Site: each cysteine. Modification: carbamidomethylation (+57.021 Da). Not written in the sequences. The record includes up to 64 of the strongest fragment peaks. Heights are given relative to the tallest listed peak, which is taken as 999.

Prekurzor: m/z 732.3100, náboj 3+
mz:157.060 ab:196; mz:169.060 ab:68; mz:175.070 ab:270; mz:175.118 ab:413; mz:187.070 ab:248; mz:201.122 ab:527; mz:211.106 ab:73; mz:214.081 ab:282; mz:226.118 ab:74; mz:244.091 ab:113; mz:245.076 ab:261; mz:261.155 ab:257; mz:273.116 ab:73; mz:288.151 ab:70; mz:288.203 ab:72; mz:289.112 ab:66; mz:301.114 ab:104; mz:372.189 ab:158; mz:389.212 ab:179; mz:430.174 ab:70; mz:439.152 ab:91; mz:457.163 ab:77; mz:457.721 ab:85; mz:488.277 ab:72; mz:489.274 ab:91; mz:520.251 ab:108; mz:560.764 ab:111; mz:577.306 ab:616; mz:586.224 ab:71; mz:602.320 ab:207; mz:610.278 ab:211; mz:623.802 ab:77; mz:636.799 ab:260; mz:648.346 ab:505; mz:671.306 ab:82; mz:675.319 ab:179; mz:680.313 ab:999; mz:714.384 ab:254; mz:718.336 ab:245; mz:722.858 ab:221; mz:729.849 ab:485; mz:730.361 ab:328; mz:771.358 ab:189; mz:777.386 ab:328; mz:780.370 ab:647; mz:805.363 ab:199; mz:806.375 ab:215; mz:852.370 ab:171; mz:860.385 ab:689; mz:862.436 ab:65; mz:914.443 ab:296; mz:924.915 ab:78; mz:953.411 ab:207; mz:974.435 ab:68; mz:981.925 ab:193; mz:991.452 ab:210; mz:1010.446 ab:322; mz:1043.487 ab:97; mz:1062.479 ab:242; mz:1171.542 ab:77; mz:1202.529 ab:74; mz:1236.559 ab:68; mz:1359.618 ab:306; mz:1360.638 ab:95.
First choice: SSGGGECTVSTQEHEAPGTFR via the M+1 peak
Match probability: 90%
PTMs: only the fixed ones
Chemical formula: C88H136N28O36S
Theoretical neutral mass: 2192.9393 Da
Matched intensity: 65%
Protein: E3 ubiquitin-protein ligase DTX3L (DTX3L, Q8TDB6)
Position in protein: 35-55
Protein's organism: Homo sapiens
Neutral mass: 2193.908 Da (M+1 peak)
Order taken from the database: P17-F20
Ion assignments: [(157.060, "b2-H2O"), (169.060, "int(GE-H2O)"), (175.070, "b2"), (175.118, "y1"), (187.070, "int(GE)"), (201.122, "int(TV)"), (214.081, "b3-H2O"), (226.118, "int(APG)"), (244.091, "int(GGE)"), (288.151, "int(TVS)"), (289.112, "b4"), (301.114, "int(GGGE)"), (457.163, "b6-H2O"), (457.721, "y8++"), (577.306, "y5"), (636.799, "y11++"), (648.346, "y6"), (671.306, "y12-H2O++"), (680.313, "y12++"), (729.849, "y13++"), (771.358, "y14-H2O++"), (777.386, "y7"), (780.370, "y14++"), (860.385, "y15++"), (914.443, "y8"), (924.915, "y16++"), (953.411, "y17++"), (981.925, "y18++"), (1010.446, "y19++"), (1043.487, "y9"), (1171.542, "y10"), (1359.618, "y12")]

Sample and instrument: Sample from Homo sapiens. Sample conditions: material: cultured cells; medium: RPMI 1640 with 10% fetal calf serum. For digestion, trypsin was used. Fragmentation type: HCD.